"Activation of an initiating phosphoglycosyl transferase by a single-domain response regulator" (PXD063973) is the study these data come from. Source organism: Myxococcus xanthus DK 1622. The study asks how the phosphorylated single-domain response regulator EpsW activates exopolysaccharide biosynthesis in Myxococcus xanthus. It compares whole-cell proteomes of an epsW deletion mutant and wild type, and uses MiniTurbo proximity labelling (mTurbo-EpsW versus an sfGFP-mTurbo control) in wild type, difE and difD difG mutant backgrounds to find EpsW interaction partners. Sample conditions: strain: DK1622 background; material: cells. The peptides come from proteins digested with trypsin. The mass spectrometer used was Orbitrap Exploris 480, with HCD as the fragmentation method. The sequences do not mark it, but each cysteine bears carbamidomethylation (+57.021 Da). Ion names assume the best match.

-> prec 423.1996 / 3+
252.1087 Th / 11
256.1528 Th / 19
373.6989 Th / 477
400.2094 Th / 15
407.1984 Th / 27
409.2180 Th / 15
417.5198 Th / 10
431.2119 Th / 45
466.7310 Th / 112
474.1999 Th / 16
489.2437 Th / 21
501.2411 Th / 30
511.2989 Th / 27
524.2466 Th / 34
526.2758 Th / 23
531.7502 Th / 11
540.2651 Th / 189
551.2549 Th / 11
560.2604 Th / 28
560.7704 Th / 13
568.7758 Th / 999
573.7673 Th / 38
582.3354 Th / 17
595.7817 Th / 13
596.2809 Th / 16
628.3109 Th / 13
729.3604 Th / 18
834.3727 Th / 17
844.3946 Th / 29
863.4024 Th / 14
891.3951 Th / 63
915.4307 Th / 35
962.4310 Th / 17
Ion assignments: [(489.2437, "y4"), (373.6989, "y6²⁺"), (431.2119, "y7²⁺"), (466.7310, "y8²⁺"), (540.2651, "y9²⁺"), (568.7758, "y10²⁺"), (628.3109, "y5-NH3"), (729.3604, "y6-NH3"), (844.3946, "y7-NH3"), (915.4307, "y8-NH3"), (531.7502, "y9-NH3²⁺"), (560.2604, "y10-NH3²⁺"), (417.5198, "parent-NH3³⁺"), (501.2411, "int. TRNE")]
Candidate: MGFADTRNEAR [99%]
Molecular formula: C51H82N18O18S
Theoretical neutral mass: 1266.5775 Da
Explained intensity: 83%
From protein: Small ribosomal subunit protein uS4A (rpsD1, Q1D749)
Protein positions: 107-117
Organism: Myxococcus xanthus
Measured neutral mass: 1266.577 Da
Residues whose order the peaks leave open: T6-R7, N8-R11